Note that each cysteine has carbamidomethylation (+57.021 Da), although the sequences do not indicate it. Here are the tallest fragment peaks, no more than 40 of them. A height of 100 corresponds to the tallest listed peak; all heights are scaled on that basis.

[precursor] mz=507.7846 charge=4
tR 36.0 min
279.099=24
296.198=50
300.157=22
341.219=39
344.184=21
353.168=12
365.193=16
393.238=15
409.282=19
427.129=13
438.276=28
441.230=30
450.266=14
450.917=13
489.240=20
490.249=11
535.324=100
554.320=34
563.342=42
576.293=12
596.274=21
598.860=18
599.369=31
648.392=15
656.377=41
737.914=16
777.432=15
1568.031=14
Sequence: TLEPLYDAIINHIPPPPK (confidence 99%)
Modified residues: none | Molecular formula: C96H150N22O26 | Calculated monoisotopic mass: 2027.1092 Da | Precursor error: +0.1 ppm | Explained intensity: 65% | Source protein: Large ribosomal subunit assembly factor BipA (typA, Q1D6Z7) | Residues: 184-201 | Taxon: Myxococcus xanthus | Observed mass: 2027.109 Da | Order not fixed by the main ion series: T1-E3, H12-I13, P16-K18
Fragment annotation:
- 279.099: int(YD)
- 300.157: int(DAI)
- 341.219: y3
- 344.184: b3
- 365.193: int(INH)
- 393.238: y7^2+
- 438.276: y4
- 441.230: b4
- 450.266: y8^2+
- 535.324: y5
- 554.320: b5
- 563.342: y10^2+
- 598.860: y11^2+
- 656.377: y12^2+
- 737.914: y13^2+

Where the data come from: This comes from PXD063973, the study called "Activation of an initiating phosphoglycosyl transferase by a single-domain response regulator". The sample was obtained from Myxococcus xanthus DK 1622. Experimental condition: strain: DK1622 background; material: cells. Digestion: trypsin. Measured on Orbitrap Exploris 480 (HCD).